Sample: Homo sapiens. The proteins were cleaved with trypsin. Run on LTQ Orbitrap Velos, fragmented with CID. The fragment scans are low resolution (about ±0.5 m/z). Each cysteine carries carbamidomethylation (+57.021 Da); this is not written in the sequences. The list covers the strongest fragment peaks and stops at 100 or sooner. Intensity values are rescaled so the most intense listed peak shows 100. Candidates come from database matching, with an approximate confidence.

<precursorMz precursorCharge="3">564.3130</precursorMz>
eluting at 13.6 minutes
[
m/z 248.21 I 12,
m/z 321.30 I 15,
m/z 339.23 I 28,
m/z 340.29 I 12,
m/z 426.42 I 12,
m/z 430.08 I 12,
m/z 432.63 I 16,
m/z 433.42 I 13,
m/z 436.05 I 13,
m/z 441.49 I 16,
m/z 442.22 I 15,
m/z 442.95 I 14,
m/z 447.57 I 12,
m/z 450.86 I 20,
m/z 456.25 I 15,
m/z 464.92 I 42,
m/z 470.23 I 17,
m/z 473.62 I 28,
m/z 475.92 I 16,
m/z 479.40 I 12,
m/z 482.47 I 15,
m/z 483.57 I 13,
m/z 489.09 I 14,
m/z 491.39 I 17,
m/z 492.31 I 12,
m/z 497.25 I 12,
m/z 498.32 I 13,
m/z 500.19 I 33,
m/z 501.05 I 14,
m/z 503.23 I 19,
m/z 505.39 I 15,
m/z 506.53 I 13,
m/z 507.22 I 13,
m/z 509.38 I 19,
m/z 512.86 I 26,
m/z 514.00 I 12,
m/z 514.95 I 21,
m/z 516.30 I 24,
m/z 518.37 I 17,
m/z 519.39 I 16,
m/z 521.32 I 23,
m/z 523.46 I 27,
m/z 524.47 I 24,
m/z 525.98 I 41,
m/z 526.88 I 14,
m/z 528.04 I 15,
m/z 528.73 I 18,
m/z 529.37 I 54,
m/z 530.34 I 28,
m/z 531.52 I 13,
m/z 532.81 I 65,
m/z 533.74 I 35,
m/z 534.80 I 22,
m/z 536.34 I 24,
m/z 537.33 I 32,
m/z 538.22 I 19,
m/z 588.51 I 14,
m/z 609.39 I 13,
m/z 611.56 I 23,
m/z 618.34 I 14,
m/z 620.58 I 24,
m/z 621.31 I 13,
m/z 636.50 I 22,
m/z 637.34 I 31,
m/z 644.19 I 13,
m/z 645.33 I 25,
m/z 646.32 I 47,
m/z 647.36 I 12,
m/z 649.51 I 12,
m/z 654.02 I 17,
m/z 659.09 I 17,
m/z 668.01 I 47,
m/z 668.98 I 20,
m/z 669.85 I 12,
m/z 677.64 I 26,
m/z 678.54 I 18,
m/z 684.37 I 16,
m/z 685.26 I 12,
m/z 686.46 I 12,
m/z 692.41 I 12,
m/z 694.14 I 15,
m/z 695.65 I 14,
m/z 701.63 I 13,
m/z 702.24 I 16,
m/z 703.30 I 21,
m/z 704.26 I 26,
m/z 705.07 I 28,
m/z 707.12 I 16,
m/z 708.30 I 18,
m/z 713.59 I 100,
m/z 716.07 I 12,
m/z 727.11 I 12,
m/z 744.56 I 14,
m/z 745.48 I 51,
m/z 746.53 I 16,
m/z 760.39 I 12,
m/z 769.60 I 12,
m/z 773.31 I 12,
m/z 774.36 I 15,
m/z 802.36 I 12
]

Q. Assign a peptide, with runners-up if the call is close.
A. EK(+8.01)ANGTTVHVGIHPSK(+8.01) (prob. 0.99)

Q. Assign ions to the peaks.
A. 339.23 is y3 +PSK(+8.01); 646.32 is y6 +GIH; 745.48 is y7 +V; 713.59 is y14++; 609.39 is b6; 523.46 is b10++; 464.92 is b9-H2O++; 668.01 is b13-H2O++; 647.36 is y6 isotope; 746.53 is y7 isotope

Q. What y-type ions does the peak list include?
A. y3, y6, y7 and y14.